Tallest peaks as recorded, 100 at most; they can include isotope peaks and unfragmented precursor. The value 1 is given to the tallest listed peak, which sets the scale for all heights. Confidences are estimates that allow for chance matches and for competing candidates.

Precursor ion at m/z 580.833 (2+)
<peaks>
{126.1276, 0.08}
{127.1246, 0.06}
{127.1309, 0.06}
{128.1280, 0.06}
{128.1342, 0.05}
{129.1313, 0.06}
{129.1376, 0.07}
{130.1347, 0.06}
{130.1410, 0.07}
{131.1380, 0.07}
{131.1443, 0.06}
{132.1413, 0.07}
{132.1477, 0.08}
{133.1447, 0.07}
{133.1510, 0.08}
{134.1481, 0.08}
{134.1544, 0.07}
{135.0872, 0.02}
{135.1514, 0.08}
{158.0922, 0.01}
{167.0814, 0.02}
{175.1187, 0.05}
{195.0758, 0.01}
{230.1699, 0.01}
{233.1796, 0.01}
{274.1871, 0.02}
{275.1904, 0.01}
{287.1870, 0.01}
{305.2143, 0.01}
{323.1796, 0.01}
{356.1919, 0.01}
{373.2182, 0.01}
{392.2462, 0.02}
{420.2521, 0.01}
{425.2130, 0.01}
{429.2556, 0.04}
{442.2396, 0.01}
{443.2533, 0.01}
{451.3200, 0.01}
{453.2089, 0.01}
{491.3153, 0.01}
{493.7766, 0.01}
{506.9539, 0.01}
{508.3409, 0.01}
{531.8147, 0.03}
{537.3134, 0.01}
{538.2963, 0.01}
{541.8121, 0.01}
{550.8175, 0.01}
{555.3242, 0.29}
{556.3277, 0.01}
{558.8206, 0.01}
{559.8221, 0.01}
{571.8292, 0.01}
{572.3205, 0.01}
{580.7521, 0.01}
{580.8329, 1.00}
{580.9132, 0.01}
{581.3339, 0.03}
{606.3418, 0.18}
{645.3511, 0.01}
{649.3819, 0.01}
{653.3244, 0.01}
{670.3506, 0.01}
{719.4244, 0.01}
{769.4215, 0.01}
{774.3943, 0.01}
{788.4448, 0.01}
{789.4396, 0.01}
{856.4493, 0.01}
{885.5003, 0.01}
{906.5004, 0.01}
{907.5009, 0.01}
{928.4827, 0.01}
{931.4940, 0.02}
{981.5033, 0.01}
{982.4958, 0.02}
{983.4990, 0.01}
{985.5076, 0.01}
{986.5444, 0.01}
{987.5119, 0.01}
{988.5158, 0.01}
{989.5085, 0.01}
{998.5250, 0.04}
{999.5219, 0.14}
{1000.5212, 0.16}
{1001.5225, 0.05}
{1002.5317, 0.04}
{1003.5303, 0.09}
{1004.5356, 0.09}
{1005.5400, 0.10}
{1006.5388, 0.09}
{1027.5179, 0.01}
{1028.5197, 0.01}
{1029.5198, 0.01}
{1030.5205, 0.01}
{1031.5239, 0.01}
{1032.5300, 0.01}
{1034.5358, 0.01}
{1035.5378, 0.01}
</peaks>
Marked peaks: 175.12 = y1+ +R; 373.22 = y3+ +PT; 442.24 = y4+ +S[Dehydrated]; 555.32 = y5+ +I; 670.35 = y6+ +D; 769.42 = y7+ +V; 392.25 = b1+ +[TMTpro]-S; 491.32 = b2+ +V; 606.34 = b3+ +D; 719.42 = b4+ +I; 788.44 = b5+ +S[Dehydrated]; 885.50 = b6+ +P; 986.54 = b7+ +T; 158.09 = y1-NH3+; 356.19 = y3-NH3+; 425.21 = y4-NH3+; 537.31 = y5-H2O+; 538.30 = y5-NH3+; 653.32 = y6-NH3+; 571.83 = precursor-H2O++; 572.32 = precursor-NH3++; 580.83 = precursor++; 167.08 = internal S[Dehydrated]P; 305.21 = cleaved tag; 126.13 = reporter; 127.12 = reporter; 127.13 = reporter; 128.13 = reporter; 128.13 = reporter; 129.13 = reporter; 129.14 = reporter; 130.13 = reporter; 130.14 = reporter; 131.14 = reporter; 131.14 = reporter; 132.14 = reporter; 132.15 = reporter; 133.14 = reporter; 133.15 = reporter; 134.15 = reporter; 134.15 = reporter; 135.15 = reporter; 556.33 = y5+ M+1; 581.33 = precursor++ M+1
Top hit: [TMTpro]-SVDIS[Dehydrated]PTR
P(correct): 0.90
PTMs: a TMTpro tag on the N-terminus and dehydration on S5 | Formula: C44[13C]7H86N12[15N]2O16 | Monoisotopic mass: 1159.6522 Da | Matched intensity: 71% | Bond coverage: 7 of 7 | Protein match: FERM domain-containing protein 4A (FRMD4A, Q9P2Q2) | Order not shown by the fragments: none

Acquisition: Sample organism: Homo sapiens. SDS lysis, reduction/alkylation, methanol/chloroform precipitation, Lys-C/trypsin digestion, Fe-NTA phosphopeptide enrichment, TMTpro 18plex labelling, high-pH reversed-phase fractionation into 24 fractions, LC-MS/MS on Orbitrap Ascend. Sample conditions: run type: fraction series; extract: Fe-NTA phosphopeptide enrichment; fraction: 9. Proteolysis: trypsin. The spectra come from Orbitrap Ascend, and fragmentation was by HCD.